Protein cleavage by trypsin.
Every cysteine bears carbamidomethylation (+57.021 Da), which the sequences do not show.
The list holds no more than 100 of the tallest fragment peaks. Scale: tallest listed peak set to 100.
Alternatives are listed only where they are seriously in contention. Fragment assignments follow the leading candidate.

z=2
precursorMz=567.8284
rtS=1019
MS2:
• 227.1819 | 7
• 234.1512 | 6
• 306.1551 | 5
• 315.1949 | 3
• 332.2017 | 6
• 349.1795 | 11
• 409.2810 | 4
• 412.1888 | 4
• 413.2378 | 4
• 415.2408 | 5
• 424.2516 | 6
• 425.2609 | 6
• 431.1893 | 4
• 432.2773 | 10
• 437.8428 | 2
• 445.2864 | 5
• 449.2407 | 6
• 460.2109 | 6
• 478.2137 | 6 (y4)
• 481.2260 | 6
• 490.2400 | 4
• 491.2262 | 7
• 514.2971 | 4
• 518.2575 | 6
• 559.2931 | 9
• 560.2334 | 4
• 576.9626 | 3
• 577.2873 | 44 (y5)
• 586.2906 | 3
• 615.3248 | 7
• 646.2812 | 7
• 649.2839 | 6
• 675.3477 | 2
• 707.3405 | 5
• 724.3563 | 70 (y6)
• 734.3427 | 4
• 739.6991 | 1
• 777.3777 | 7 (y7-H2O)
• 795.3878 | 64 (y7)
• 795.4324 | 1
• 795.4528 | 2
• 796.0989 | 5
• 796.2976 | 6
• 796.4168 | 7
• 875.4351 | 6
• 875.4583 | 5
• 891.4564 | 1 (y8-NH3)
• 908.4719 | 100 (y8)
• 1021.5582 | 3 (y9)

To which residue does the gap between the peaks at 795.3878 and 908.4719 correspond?
A gap of 113.0841 fits leucine or isoleucine (L/I), residue mass 113.0841.

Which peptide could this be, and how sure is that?
LILAFVEDSK
Match confidence: confident, 99%

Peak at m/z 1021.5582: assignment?
The peak at m/z 1021.5582 is the ion y9, which here means the last 9 residues (ILAFVEDSK), charge 1+.

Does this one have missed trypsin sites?
Zero missed sites.